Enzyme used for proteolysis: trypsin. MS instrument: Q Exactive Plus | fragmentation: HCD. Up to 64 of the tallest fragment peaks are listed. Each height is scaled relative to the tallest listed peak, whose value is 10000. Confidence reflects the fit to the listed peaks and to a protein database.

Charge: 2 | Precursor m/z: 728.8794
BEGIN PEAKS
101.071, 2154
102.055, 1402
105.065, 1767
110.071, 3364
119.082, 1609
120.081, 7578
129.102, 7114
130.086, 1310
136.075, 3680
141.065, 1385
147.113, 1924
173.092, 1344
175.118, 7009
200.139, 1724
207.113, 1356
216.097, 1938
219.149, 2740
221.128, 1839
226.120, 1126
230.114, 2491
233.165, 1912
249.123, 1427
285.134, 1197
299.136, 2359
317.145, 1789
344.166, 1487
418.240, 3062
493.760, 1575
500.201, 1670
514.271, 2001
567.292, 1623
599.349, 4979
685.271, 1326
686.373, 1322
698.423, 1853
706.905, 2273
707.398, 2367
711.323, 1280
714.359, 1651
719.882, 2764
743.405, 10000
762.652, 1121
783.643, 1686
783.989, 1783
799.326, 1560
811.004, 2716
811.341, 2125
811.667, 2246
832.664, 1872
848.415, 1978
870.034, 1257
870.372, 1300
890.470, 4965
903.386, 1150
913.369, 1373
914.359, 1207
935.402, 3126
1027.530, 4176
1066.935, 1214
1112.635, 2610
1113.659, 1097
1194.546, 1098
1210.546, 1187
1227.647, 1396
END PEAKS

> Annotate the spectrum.
immonium Q (101.071); immonium H (110.071); immonium F (120.081); y1 (175.118); b2 (230.114); b3-H2O (299.136); b3 (317.145); y4 (418.240); y9++ (514.271); b5 (567.292); b6 (714.359); parent-H2O++ (719.882); y7 (743.405); y8 (890.470); y9 (1027.530); y11 (1227.647)

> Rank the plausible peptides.
- TQSLHFPLDAATR (0.99)

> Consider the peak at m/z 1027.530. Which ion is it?
That's y9 at m/z 1027.530, in other words the last 9 residues (HFPLDAATR), charge 1+.